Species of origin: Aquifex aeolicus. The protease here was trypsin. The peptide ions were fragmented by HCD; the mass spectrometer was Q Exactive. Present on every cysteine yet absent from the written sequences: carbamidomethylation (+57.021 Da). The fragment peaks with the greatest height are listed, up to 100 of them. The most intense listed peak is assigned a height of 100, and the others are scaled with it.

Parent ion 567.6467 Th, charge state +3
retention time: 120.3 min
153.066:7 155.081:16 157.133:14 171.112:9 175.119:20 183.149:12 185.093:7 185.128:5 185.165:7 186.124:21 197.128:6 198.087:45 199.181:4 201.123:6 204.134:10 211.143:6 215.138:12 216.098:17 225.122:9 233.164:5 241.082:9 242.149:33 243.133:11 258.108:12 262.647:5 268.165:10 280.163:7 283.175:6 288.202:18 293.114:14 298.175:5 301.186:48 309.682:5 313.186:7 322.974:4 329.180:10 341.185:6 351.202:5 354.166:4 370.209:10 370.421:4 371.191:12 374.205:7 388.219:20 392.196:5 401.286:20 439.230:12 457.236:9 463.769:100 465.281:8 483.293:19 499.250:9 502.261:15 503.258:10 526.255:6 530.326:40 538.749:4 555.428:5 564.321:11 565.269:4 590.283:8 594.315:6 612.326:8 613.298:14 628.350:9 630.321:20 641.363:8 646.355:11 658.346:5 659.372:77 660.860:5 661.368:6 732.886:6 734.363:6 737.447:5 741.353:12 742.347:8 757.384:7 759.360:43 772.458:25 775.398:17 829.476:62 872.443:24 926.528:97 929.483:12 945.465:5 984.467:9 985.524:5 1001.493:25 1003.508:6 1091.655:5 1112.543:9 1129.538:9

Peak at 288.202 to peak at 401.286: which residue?
Delta = 113.084; match: leucine or isoleucine (L/I) (residue mass 113.084).

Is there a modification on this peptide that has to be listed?
None.

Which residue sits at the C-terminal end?
The residue is arginine (R).

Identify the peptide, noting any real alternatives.
GKSPIYEPGLEELLR
Confidence: very strong, 99%
Other possibilities: n/a

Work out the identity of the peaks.
m/z 155.08: internal PG
m/z 171.11: internal GL
m/z 175.12: y1
m/z 183.15: internal PI-CO
m/z 185.09: internal SP
m/z 186.12: b2
m/z 211.14: internal PI
m/z 215.14: internal LE-CO
m/z 225.12: internal LE-H2O
m/z 242.15: b5 2+
m/z 243.13: internal LE
m/z 268.17: internal PGL
m/z 280.16: internal SPI-H2O
m/z 288.20: y2
m/z 293.11: internal YE
m/z 298.18: internal SPI
m/z 313.19: internal KSP
m/z 370.21: b4
m/z 374.21: internal PIY
m/z 401.29: y3
m/z 463.77: y8 2+
m/z 465.28: b5-H2O
m/z 483.29: b5
m/z 530.33: y4
m/z 628.35: b6-H2O
m/z 641.36: y5-H2O
m/z 646.36: b6
m/z 659.37: y5
m/z 757.38: b7-H2O
m/z 772.46: y6
m/z 775.40: b7
m/z 829.48: y7
m/z 872.44: b8
m/z 926.53: y8
Likely also present: GSALGALQELEQNSPGK, charge 3, m/z 566.96; its peaks: y2 204.13, b3 216.10, y3 301.19, b4 329.18, y4 388.22, b6 457.24, y5 502.26, y6 630.32, y7 759.36, y9 1001.49